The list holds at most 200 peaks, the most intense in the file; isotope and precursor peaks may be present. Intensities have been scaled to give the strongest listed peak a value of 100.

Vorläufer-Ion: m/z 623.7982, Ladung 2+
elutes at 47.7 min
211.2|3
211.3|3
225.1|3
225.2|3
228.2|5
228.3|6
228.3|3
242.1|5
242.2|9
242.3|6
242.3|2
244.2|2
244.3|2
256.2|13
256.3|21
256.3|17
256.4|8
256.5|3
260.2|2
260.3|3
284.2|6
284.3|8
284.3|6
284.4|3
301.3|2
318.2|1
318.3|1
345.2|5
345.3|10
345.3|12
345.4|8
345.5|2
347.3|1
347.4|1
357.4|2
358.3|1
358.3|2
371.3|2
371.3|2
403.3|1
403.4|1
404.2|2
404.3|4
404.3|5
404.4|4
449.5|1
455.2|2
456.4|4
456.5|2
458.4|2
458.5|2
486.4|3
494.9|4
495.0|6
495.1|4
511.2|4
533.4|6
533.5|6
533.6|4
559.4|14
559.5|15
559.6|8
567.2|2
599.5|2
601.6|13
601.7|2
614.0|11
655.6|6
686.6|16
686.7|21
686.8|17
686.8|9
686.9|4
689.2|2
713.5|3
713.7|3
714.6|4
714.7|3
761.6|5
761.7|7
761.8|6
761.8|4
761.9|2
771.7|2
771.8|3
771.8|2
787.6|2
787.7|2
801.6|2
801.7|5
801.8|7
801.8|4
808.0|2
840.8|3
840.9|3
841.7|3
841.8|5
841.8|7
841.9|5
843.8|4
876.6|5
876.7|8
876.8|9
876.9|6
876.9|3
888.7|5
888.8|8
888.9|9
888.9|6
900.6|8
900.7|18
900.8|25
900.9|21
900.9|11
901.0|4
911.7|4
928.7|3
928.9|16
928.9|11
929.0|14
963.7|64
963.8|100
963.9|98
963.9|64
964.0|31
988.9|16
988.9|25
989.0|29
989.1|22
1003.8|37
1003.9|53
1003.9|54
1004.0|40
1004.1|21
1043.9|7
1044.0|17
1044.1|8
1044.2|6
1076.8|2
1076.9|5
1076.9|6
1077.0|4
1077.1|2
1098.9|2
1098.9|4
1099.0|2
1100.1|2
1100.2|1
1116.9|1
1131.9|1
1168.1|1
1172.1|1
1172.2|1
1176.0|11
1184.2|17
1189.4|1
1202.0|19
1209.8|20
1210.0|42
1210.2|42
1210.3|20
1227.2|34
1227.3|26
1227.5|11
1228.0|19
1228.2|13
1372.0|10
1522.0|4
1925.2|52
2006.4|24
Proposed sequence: (cam)-LISDDIENDR (prob. 0.35)
Observed mass: 1245.582 Da
Peak assignments: 963.8 is y8; 686.7 is a6; 256.3 is a2; 601.6 is b5; 876.8 is y7; 284.3 is b2; 761.7 is y6; 533.4 is y4; 404.3 is y3; 1076.9 is y9; 843.8 is b7; 714.6 is b6; 486.4 is b4; 458.5 is a4

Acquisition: Organisms in this study: Mycoplasmoides genitalium G37 and Mycoplasma mycoides subsp. capri str. GM12. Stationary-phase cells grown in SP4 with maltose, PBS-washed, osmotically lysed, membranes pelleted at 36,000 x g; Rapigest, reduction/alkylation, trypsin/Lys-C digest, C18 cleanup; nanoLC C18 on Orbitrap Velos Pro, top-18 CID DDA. Sample conditions: strain: JCVI-Syn3A; material: membrane-enriched cell fraction; genotype: synthetic minimal genome; medium: SP4 medium with 3 mg/mL maltose; time: stationary phase; extract: trypsin/Lys-C digest, C18 cleanup. Protease for the digest: trypsin. The peptides were measured on LTQ Orbitrap Velos Pro. The fragment scans are low resolution (about ±0.5 m/z).